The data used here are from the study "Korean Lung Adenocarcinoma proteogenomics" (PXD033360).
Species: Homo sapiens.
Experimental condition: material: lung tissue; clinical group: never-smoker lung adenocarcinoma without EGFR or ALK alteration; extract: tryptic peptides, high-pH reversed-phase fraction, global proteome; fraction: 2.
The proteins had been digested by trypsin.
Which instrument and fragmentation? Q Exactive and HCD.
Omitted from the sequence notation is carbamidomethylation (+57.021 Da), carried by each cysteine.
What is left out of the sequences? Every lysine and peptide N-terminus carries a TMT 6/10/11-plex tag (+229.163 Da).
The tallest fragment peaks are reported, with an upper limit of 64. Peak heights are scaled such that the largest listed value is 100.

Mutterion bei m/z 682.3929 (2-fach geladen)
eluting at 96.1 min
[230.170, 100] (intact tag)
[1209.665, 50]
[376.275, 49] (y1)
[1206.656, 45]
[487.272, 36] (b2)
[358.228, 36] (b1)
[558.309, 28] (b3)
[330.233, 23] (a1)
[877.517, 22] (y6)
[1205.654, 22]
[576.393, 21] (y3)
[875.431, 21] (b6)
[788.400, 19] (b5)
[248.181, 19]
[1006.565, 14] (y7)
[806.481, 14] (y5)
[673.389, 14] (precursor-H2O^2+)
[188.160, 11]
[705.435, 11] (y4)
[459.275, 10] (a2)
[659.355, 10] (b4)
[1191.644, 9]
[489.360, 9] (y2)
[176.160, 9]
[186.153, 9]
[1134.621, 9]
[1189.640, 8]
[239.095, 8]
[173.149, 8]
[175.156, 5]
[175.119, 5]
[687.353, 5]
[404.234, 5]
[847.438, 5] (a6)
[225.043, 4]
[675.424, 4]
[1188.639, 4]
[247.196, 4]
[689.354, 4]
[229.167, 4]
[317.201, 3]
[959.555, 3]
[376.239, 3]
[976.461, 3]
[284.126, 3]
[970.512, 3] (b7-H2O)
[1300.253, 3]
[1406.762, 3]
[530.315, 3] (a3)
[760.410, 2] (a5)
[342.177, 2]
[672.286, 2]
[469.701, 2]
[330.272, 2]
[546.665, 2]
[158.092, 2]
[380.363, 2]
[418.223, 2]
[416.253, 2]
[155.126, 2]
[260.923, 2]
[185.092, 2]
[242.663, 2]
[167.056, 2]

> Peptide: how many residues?
Number of residues: 8.

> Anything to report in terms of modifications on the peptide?
Negative.

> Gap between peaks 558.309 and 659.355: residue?
gap=101.046; residue=threonine (T); residue mass=101.048

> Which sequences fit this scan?
QEATESLK (high, 99%)